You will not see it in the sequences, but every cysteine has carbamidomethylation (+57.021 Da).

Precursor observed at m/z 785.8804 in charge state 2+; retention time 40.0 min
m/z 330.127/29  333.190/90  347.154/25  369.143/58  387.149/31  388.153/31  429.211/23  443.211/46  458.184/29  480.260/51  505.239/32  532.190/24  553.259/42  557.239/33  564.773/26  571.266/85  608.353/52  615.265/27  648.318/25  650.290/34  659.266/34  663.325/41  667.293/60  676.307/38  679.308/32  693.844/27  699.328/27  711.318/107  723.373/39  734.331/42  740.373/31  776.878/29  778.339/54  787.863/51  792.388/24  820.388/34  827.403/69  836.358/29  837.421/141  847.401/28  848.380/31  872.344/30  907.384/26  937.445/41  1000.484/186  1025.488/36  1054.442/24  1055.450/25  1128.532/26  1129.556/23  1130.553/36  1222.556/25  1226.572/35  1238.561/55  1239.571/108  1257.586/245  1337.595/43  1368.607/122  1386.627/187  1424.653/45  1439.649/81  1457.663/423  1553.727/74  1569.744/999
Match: IAEEQYNDKFWK (confidence 0.99)
Molecular formula: C73H103N17O22
Monoisotopic mass: 1569.7464 Da
Intensity explained: 50%
Bonds covered: 11 of 11
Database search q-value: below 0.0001
Precursor neutral mass: 1569.746 Da
Stretches of unproven order: none
Explained peaks: y2 333.19; y3 480.26; y4 608.35; y5 723.37; y6 837.42; y7 1000.48; y8 1128.53; y8^2 564.77; y9 1257.59; y10 1386.63; y11 1457.66; b4 443.21; b5 571.27; b6 734.33; b7 848.38; b10 1238.56; b11 1424.65; y6-NH3 820.39; y9-H2O 1239.57; y10-H2O 1368.61; y11-H2O 1439.65; b5-H2O 553.26; prec-H2O^2 776.88; int AEE 330.13; int EEQ 387.15; int AEEQ 458.18; int NDKF 505.24

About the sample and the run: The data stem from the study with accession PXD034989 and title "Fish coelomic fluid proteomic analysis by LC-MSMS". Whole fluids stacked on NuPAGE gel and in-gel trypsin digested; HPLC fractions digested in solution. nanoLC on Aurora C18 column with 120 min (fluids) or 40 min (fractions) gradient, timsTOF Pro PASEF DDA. The protease used was trypsin. Measured on timsTOF Pro.